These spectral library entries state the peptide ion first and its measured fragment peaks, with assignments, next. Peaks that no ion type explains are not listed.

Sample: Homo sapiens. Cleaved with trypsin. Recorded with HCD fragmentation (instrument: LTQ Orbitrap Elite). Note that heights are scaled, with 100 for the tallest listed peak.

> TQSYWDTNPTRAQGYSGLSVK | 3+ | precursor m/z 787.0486
129.102 14 y1-H2O
130.086 15 y1-NH3
136.076 15 immonium Y
147.113 27 y1
159.092 34 immonium W
202.119 7 a2
212.102 11 b2-H2O
213.087 9 b2-NH3
230.114 100 b2
246.181 11 y2
299.134 29 b3-H2O
300.121 5 b3-NH3
302.113 6 internal-WD
317.145 24 b3
333.212 23 y3
446.297 5 y4
462.194 8 b4-H2O
503.313 8 y5
590.348 10 y6
682.370 23 y13^2+
682.873 28 y13^2+ isotope
739.398 15 y14^2+
780.900 6 y15-H2O^2+
789.914 46 y15^2+
810.435 12 y8
847.428 52 y16^2+
931.459 6 y17-H2O^2+
940.468 58 y17^2+
1009.537 5 y10
1022.003 35 y18^2+
1056.511 8 y19-H2O^2+
1057.010 13 y19-NH3^2+
1065.522 100 y19^2+
1363.723 11 y13
1477.758 6 y14
Chance of being right: 0.99

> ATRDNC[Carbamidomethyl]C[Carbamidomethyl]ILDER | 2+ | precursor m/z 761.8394
145.097 3 a2
158.092 3 y1-NH3
173.092 2 b2
175.119 23 y1
245.077 2 internal-DE
286.151 3 y2-H2O
287.134 4 y2-NH3
304.161 100 y2
329.193 3 b3
402.161 3 y3-NH3
419.188 5 y3
439.665 1 b7^2+
444.220 6 b4
515.247 2 y4-NH3
532.273 5 y4
541.237 1 b5-NH3
558.263 2 b5
645.357 3 y5
667.285 3 y10-NH3^2+
675.795 1 y10^2+
718.293 3 b6
752.836 7 precursor-H2O^2+
753.330 12 precursor-NH3^2+
805.386 4 y6
850.334 1 a7
878.322 5 b7
963.413 5 a8
965.415 4 y7
991.409 6 b8
1076.494 3 a9
1079.462 8 y8
1104.491 6 b9
1194.488 8 y9
1201.516 1 b10-H2O
1202.496 3 b10-NH3
1219.519 83 b10
1320.561 2 a11
1333.556 3 y10-NH3
1348.562 7 b11
Chance of being right: 0.99